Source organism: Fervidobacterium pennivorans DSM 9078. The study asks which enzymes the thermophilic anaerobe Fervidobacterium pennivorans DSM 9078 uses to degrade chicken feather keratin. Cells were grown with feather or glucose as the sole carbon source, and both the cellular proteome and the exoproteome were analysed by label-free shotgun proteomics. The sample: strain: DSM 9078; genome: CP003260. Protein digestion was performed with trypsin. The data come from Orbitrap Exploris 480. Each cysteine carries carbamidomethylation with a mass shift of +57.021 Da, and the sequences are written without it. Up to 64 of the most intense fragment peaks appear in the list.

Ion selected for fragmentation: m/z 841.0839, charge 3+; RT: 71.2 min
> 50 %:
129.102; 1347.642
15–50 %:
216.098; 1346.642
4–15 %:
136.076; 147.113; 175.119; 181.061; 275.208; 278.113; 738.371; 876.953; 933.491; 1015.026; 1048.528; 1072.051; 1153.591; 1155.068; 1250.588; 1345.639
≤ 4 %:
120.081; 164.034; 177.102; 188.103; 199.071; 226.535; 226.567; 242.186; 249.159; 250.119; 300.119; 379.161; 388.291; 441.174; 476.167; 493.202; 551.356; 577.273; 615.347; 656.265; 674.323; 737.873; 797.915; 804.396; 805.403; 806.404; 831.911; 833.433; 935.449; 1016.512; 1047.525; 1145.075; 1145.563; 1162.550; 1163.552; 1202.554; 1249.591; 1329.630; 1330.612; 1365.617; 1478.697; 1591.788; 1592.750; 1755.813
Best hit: SQYNYISAAECRDEVLAYLKK
Reliability: 99%
Mods: only the fixed ones
Precursor mass error: -0.8 ppm
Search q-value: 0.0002
Protein match: ABC-type nitrate/sulfonate/bicarbonate transport system, periplasmic component (Ferpe_0283, H9UA81)
Protein positions: 270-290
Taxon: Fervidobacterium pennivorans
Residues the ladder does not order: S1-Q2, A9-A17
Labelled peaks:
129.102 → y1-H2O
136.076 → imm. Y
147.113 → y1
188.103 → a2
199.071 → b2-NH3
216.098 → b2
275.208 → y2
379.161 → b3
388.291 → y3
441.174 → int. YNY
493.202 → b4
551.356 → y4
656.265 → b5
797.915 → y13++
833.433 → y14++
876.953 → y15++
933.491 → y16++
1015.026 → y17++
1072.051 → y18++